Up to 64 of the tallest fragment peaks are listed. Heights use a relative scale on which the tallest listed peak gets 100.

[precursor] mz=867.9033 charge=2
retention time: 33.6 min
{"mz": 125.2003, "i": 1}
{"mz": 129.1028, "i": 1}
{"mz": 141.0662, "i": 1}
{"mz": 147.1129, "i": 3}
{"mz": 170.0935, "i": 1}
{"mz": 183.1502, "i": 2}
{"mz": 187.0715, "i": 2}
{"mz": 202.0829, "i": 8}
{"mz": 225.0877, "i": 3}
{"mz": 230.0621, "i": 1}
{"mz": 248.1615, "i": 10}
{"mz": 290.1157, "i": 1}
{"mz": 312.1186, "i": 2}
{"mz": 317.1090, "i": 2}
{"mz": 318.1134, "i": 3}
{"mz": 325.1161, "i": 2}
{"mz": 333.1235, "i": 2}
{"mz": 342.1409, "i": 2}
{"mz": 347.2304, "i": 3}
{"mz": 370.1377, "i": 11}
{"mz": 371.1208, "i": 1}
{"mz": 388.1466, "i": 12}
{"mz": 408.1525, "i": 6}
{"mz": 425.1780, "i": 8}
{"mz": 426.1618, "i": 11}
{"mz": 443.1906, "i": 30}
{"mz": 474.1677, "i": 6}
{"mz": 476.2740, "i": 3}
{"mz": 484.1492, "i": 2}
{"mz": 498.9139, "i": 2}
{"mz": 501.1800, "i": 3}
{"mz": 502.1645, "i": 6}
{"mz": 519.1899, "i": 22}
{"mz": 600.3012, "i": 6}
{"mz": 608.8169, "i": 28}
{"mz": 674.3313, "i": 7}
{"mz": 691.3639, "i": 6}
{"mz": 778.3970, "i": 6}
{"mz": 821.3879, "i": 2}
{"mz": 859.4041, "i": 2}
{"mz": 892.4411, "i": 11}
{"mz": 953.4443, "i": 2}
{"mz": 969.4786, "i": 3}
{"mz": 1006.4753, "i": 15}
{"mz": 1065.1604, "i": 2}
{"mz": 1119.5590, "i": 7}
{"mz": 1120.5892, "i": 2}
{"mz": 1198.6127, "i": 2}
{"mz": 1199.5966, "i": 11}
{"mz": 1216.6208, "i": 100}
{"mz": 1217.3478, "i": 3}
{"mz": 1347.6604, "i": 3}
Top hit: ADSNMPLNNSSQEVTK [99%]
Chemical formula: C69H115N21O29S; Calculated mass: 1733.7890 Da; Mass error: +1.7 ppm; Explained intensity: 75%; Bonds covered: 12 of 15; Protein match: Uncharacterized protein C3orf62 (C3orf62, Q6ZUJ4); Residues: 158-173; Precursor neutral mass: 1733.792 Da; Stretches of unproven order: A1-D2, S3-N4, S11-Q12
Ions assigned: 147.1129 -> y(1); 248.1615 -> y(2); 347.2304 -> y(3); 476.2740 -> y(4); 691.3639 -> y(6); 778.3970 -> y(7); 892.4411 -> y(8); 1006.4753 -> y(9); 1119.5590 -> y(10); 1216.6208 -> y(11); 608.8169 -> y(11)++; 1347.6604 -> y(12); 674.3313 -> y(12)++; 187.0715 -> b(2); 388.1466 -> b(4); 519.1899 -> b(5); 129.1028 -> y(1)-H2O; 1198.6127 -> y(11)-H2O; 1199.5966 -> y(11)-NH3; 600.3012 -> y(11)-NH3++; 370.1377 -> b(4)-H2O; 371.1208 -> b(4)-NH3; 501.1800 -> b(5)-H2O; 502.1645 -> b(5)-NH3; 202.0829 -> internal SN; 317.1090 -> internal DSN; 333.1235 -> internal SNM

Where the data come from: Species of origin: Homo sapiens. Protease for the digest: trypsin. Note that fragmentation was by HCD.